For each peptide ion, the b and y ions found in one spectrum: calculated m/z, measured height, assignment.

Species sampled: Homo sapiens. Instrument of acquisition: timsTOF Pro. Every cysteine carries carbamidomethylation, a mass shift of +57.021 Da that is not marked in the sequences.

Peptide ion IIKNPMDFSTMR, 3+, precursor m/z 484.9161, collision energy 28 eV
227.175 = 209 b2
283.687 = 63 b5^2
306.159 = 336 y2
321.157 = 192 y5^2
355.270 = 21 b3
407.207 = 401 y3
469.313 = 192 b4
492.717 = 61 y8^2
494.239 = 678 y4
549.739 = 179 y9^2
566.366 = 135 b5
613.786 = 211 y10^2
641.308 = 999 y5
670.328 = 72 y11^2
697.407 = 154 b6
756.334 = 993 y6
812.433 = 68 b7
887.375 = 194 y7
984.428 = 104 y8
1098.471 = 158 y9

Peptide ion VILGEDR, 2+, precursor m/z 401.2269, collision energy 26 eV
290.146 = 223 y2
419.188 = 127 y3
476.210 = 390 y4
589.294 = 999 y5
702.378 = 130 y6

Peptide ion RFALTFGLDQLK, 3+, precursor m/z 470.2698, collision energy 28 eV
260.197 = 472 y2
304.177 = 418 b2
375.214 = 581 b3
388.255 = 299 y3
488.298 = 999 b4
503.282 = 602 y4
575.306 = 255 b10^2
589.346 = 869 b5
616.366 = 602 y5
673.388 = 565 y6
736.414 = 494 b6
793.436 = 212 b7
820.456 = 402 y7

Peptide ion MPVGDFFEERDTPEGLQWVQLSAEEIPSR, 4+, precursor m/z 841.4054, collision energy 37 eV
229.101 = 254 b2
328.169 = 199 b3
359.204 = 999 y3
401.209 = 220 y7^2
444.725 = 425 y8^2
472.288 = 324 y4
500.217 = 565 b5
501.267 = 257 y9^2
565.296 = 394 y10^2
601.330 = 559 y5
647.286 = 195 b6
662.287 = 354 b11^2
707.870 = 235 y12^2
712.811 = 272 b12^2
730.373 = 318 y6
794.354 = 192 b7
801.410 = 391 y7
825.859 = 272 b14^2
854.370 = 532 b15^2
888.442 = 767 y8
910.912 = 831 b16^2
923.397 = 116 b8
974.941 = 922 b17^2
1001.526 = 422 y9
1052.439 = 165 b9
1067.981 = 975 b18^2
1078.037 = 27 y19^2
1117.515 = 321 b19^2
1129.585 = 180 y10
1181.544 = 235 b20^2
1208.541 = 131 b10
1228.653 = 165 y11
1238.086 = 244 b21^2
1323.567 = 27 b11
1424.615 = 232 b12

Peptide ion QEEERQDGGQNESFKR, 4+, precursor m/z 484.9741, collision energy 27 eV
269.161 = 999 y4^2
303.214 = 474 y2
450.282 = 310 y3
511.754 = 646 y9^2
515.215 = 655 b9^2
537.314 = 646 y4
569.268 = 740 y10^2
579.245 = 672 b10^2
636.266 = 904 b11^2
666.357 = 740 y5
672.295 = 749 b5
780.400 = 439 y6
908.458 = 629 y7
1029.423 = 508 b9

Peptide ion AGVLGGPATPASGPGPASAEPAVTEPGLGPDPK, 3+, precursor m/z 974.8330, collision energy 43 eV
244.166 = 999 y2
455.261 = 387 b6
513.267 = 518 y5
626.351 = 446 y6
639.340 = 226 y13^2
683.372 = 250 y7
724.399 = 428 b9
780.425 = 500 y8
866.941 = 410 y18^2
892.489 = 285 b11
895.452 = 339 y19^2
909.468 = 178 y9
972.489 = 541 y21^2
979.521 = 518 b12
1010.515 = 250 y10
1036.542 = 357 b13
1100.050 = 54 y24^2
1109.584 = 220 y11
1133.595 = 470 b14
1180.621 = 291 y12
1190.616 = 238 b15
1277.674 = 505 y13
1406.716 = 178 y14
1477.753 = 274 y15